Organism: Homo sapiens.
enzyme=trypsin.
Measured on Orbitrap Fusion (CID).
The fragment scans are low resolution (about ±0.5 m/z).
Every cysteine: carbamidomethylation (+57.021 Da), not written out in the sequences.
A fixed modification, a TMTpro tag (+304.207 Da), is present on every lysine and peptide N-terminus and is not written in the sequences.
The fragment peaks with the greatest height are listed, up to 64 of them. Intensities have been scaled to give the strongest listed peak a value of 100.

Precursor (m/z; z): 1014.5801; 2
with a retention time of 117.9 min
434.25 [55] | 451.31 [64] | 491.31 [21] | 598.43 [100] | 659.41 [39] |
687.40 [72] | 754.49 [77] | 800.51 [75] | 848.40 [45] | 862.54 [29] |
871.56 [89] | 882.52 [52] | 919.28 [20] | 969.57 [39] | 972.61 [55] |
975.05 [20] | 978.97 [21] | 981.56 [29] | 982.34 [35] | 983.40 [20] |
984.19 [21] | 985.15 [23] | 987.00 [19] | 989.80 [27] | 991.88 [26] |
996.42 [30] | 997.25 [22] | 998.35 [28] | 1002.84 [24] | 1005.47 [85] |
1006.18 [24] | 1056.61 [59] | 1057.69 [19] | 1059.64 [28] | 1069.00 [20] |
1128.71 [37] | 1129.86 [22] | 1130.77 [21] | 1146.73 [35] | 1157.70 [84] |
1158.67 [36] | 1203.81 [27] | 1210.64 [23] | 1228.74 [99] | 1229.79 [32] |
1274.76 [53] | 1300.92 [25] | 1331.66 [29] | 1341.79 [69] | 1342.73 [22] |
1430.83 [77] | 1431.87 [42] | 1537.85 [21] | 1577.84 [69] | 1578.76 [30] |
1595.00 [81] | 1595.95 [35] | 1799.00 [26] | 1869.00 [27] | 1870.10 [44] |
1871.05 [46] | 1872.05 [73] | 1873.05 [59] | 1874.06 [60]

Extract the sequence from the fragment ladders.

From precursor m/z 1014.5801 and charge 2+, the neutral mass comes to 2027.146 Da.

Start at 19.018 (water plus a proton) and follow the y series from the C-terminus:
y1 451.31: +432.29 = K(+304.21)
y2 598.43: +147.12 = F
y 754.49: +156.06 = possibly R, or G + V
y 882.52: +128.03 = possibly Q, or A + G
y 969.57: +87.05 = S
y 1056.61: +87.04 = S
y 1157.70: +101.09 = T
y 1228.74: +71.04 = A
y 1341.79: +113.05 = L/I
y 1537.85: +196.06 = possibly P + V
y 1595.00: +57.15 = G
Remaining mass between the last y ion and MH+: 433.15 = E with the terminal +304.21

In the b series, reading runs from the N-terminus and begins at a proton (1.007):
b1 434.25: +433.24 = E with the terminal +304.21
b2 491.31: +57.06 = G
b4 687.40: +196.09 = possibly P + V
b5 800.51: +113.11 = L/I
b6 871.56: +71.05 = A
b7 972.61: +101.05 = T
b8 1059.64: +87.03 = S
b9 1146.73: +87.09 = S
b10 1203.81: +57.08 = G
b11 1274.76: +70.95 = A
b12 1331.66: +56.90 = G
b13 1430.83: +99.17 = V
b14 1577.84: +147.01 = F
From: last b ion; to: whole peptide (MH+ - H2O); difference: 432.30 = K(+304.21)

From these steps alone: EG{196.09}LATSSGAGVFK. Mass does not tell L from I, so L stands for either.

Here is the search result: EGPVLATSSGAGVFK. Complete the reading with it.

196.09 Da is PV, whose residues add up to 196.121.
The peptide's calculated mass is 2027.155 Da.

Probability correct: 0.99
Marked peaks: 434.25: b1 | 451.31: y1 | 491.31: b2 | 598.43: y2 | 659.41: a4 | 687.40: b4 | 754.49: y4 | 800.51: b5 | 871.56: b6 | 882.52: y6 | 969.57: y7 | 972.61: b7 | 1005.47: precursor-H2O^2 | 1056.61: y8 | 1057.69: y8+i | 1059.64: b8 | 1146.73: b9 | 1157.70: y9 | 1158.67: y9+i | 1203.81: b10 | 1210.64: y10-H2O | 1228.74: y10 | 1229.79: y10+i | 1274.76: b11 | 1331.66: b12 | 1341.79: y11 | 1342.73: y11+i | 1430.83: b13 | 1431.87: b13+i | 1537.85: y13 | 1577.84: b14 | 1578.76: b14+i | 1595.00: y14 | 1595.95: y14+i